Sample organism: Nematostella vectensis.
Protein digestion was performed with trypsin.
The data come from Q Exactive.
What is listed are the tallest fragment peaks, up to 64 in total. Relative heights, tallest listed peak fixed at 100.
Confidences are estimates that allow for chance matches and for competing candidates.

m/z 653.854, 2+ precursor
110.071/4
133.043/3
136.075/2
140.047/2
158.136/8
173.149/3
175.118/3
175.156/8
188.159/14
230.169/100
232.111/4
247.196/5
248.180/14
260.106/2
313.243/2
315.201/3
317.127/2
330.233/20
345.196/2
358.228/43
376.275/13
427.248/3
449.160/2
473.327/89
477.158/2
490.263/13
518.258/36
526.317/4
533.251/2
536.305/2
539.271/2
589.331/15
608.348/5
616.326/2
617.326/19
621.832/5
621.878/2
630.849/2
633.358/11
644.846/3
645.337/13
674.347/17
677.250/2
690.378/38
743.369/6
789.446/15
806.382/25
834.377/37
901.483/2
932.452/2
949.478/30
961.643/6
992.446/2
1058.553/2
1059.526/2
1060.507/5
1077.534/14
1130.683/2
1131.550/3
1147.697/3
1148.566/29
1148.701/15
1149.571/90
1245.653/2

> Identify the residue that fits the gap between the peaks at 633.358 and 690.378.
That is a gap of 57.020, so it matches glycine (G) (residue mass 57.021).

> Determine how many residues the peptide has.
Peptide length = 7 residues.

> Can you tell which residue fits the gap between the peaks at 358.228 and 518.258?
For a gap of 160.030, the match is cysteine (C) with carbamidomethylation, with residue mass 160.031.

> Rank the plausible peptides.
[TMT6plex]-QC[Carbamidomethyl]VGC[Carbamidomethyl]PK[TMT6plex]
Estimated confidence: firm

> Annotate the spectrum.
* 133.043 = imm C(cam)
* 230.169 = tag ion
* 232.111 = int. C[Carbamidomethyl]V-CO
* 260.106 = int. C[Carbamidomethyl]V
* 317.127 = int. C[Carbamidomethyl]VG
* 330.233 = a1+
* 358.228 = b1+
* 376.275 = y1+
* 473.327 = y2+
* 477.158 = int. C[Carbamidomethyl]VGC[Carbamidomethyl]
* 490.263 = a2+
* 518.258 = b2+
* 589.331 = a3+
* 616.326 = y3-NH3+
* 617.326 = b3+
* 633.358 = y3+
* 644.846 = p-H2O++
* 645.337 = p-NH3++
* 674.347 = b4+
* 690.378 = y4+
* 789.446 = y5+
* 806.382 = a5+
* 834.377 = b5+
* 932.452 = y6-NH3+
* 949.478 = y6+

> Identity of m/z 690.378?
Ion y4+ is the peak at m/z 690.378: the last 4 residues (GCPK), charge 1+.

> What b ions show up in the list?
b1, b2, b3, b4 and b5.